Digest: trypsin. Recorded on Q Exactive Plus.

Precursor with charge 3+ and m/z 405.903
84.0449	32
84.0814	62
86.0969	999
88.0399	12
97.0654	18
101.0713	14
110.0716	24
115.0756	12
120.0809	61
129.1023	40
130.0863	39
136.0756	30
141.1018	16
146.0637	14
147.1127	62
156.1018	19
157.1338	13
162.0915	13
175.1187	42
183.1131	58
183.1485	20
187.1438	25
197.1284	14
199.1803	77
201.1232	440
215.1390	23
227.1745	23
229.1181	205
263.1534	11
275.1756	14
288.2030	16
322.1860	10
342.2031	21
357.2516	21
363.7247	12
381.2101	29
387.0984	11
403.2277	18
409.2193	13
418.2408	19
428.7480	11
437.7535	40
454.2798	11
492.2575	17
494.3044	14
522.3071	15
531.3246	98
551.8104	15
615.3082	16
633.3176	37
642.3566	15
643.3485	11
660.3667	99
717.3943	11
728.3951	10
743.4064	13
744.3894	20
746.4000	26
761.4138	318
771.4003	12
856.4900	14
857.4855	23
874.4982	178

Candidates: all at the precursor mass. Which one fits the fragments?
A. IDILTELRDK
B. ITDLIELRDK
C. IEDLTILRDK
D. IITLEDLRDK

Answer: A (IDILTELRDK). b and y ions with a match: 11 for A, 6 for B, 4 for C and 5 for D.

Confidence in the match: almost certain
Peak annotations: {"imm. L/I": 86.0969, "a2": 201.1232, "y6": 761.4138, "b2": 229.1181, "y7": 874.4982, "y5": 660.3667, "y4": 531.3246, "int(IL-CO)": 199.1803, "y1": 147.1127, "imm. K-NH3": 84.0814, "y1-H2O": 129.1023, "y7++": 437.7535, "y1-NH3": 130.0863, "imm. E-H2O": 84.0449, "y6++": 381.2101, "int(LT-CO)": 187.1438, "int(IL)": 227.1745, "int(LT)": 215.1390, "b3": 342.2031, "y6-NH3": 744.3894, "y3": 418.2408, "y9++": 551.8104, "y5-H2O": 642.3566, "int(LT-H2O)": 197.1284, "y7-H2O": 856.4900, "y6-H2O": 743.4064, "imm. D": 88.0399, "y7-H2O++": 428.7480}